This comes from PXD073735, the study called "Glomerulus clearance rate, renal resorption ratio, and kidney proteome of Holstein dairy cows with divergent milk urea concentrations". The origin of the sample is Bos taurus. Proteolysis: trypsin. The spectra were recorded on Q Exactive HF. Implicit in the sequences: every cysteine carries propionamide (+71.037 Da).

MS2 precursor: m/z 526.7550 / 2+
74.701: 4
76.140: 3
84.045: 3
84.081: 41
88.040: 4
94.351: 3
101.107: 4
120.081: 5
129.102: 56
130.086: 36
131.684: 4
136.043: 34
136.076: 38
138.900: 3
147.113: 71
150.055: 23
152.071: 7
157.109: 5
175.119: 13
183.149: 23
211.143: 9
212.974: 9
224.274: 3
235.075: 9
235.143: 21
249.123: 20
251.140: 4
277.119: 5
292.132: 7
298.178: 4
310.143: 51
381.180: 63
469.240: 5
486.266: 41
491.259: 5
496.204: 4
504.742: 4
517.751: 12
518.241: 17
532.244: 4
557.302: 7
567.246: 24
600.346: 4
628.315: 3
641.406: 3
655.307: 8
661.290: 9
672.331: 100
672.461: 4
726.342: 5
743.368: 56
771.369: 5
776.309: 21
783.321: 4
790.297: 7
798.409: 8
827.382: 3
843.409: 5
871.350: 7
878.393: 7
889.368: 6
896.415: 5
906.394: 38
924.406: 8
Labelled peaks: y(1) +K (147.113), y(2) +M(diox) (310.143), y(3) +A (381.180), y(4) +D (496.204), y(5) +A (567.246), y(7) +TD (783.321), y(8) +L (896.415), b(4) (486.266), b(5) +A (557.302), b(6) +D (672.331), b(7) +A (743.368), b(8) +M(diox) (906.394), y(1)-H2O (129.102), y(1)-NH3 (130.086), y(2)-H2O (292.132), y(8)-H2O (878.393), b(4)-NH3 (469.240), b(6)-NH3 (655.307), b(7)-NH3 (726.342), b(8)-NH3 (889.368), precursor-H2O(2+) (517.751), precursor-NH3(2+) (518.241), int AM(diox) (235.075), immonium K-NH3 (84.081), immonium D (88.040), immonium K (101.107)
Suggested sequence: RLTDADAM(diox)K (0.90)
Modified residues: dioxidation on M8
Monoisotopic mass: 1051.4968 Da
Precursor mass error: -1.3 ppm
Intensity explained: 66%
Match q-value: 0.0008
From protein: ATP synthase F(1) complex subunit alpha, mitochondrial (ATP5F1A, P19483)
Position in protein: 262-270
Species: Bos taurus
Observed mass: 1051.495 Da
Residues whose order the peaks leave open: T3-D4